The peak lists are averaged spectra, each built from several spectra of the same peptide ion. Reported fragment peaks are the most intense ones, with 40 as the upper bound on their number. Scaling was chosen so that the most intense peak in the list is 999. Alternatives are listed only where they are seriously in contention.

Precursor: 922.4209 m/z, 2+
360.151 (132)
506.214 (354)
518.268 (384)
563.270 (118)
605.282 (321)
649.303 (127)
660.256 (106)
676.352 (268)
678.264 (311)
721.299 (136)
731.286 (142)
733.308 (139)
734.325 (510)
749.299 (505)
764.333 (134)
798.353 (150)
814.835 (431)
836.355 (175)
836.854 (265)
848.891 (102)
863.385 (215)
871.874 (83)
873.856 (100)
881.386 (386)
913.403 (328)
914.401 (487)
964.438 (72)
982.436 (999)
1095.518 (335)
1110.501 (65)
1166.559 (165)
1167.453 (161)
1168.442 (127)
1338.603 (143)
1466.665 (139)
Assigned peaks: y5 = 605.28; y6 = 734.33; y7 = 881.39; y8 = 982.44; y9 = 1095.52; y10 = 1166.56; y12 = 1338.60; y13 = 1466.67; y14^2 = 798.35; y15^2 = 848.89; b4 = 506.21; b6 = 678.26; b7 = 749.30; b10 = 1110.50; y7-18 = 863.39; y8-18 = 964.44; b3-18 = 360.15; b6-18 = 660.26; b7-18 = 731.29; a7 = 721.30; precursor-18^2 = 913.40
First choice: FTEQGDAITFESEVDR
Assignment confidence: very strong
Molecular formula: C79H118N20O31 | Theoretical neutral mass: 1842.8272 Da | Share of listed intensity explained: 65% | Bond coverage: 10 of 15 | Order taken from the database: G5-D6, S12-R16

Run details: Sample species: Zea mays. The technique used to fragment the peptides was CID.